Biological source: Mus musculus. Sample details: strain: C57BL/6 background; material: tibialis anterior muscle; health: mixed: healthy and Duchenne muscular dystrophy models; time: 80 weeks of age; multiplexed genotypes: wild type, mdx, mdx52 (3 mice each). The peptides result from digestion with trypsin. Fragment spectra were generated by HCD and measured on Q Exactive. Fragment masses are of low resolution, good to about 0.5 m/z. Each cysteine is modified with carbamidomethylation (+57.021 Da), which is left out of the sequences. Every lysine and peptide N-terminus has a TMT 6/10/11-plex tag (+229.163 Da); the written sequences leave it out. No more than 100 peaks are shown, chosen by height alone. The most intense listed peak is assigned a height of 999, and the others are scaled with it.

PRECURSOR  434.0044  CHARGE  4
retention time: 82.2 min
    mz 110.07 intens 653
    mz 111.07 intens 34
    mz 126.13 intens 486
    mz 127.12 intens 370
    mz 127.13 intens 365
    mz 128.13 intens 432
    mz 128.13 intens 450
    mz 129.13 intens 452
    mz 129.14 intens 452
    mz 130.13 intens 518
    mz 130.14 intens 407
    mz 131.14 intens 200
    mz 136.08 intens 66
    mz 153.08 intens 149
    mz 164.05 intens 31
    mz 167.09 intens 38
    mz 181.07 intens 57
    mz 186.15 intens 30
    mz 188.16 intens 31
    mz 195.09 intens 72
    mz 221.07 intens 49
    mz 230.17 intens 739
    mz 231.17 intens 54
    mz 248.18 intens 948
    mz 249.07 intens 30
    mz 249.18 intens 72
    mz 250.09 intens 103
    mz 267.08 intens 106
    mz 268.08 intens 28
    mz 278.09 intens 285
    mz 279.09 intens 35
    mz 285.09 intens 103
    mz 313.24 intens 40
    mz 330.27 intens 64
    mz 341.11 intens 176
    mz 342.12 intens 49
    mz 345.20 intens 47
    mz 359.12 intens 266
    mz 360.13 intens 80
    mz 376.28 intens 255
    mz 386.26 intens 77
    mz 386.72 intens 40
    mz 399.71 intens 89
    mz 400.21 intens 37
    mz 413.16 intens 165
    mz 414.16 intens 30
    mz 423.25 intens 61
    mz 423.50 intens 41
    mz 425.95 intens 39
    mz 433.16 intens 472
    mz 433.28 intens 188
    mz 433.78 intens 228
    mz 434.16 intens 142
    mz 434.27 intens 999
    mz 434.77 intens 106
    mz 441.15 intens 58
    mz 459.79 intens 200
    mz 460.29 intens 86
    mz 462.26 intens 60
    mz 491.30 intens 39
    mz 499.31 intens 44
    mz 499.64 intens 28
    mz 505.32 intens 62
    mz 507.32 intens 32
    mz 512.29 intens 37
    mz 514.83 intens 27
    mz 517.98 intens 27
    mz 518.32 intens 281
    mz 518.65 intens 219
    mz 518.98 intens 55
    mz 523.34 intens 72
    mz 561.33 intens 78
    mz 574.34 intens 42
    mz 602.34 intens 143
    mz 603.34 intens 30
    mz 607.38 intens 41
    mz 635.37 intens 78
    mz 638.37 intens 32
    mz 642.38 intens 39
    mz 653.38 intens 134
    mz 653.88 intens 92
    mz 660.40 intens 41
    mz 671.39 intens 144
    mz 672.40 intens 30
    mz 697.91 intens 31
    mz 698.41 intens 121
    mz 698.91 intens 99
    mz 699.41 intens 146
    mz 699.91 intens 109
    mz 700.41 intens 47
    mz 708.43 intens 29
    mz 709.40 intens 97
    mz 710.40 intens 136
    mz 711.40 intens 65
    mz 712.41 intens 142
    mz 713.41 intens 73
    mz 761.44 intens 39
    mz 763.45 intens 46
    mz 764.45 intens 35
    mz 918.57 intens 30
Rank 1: MVLAAVPAPPPTSPR
ID confidence: weak
Runners-up: ECSPAKPEK (very weak)
More than one peptide fits the precursor and some of the fragments.
What each peak is, assuming the first: [(376.28, "y7^2"), (653.88, "y6")]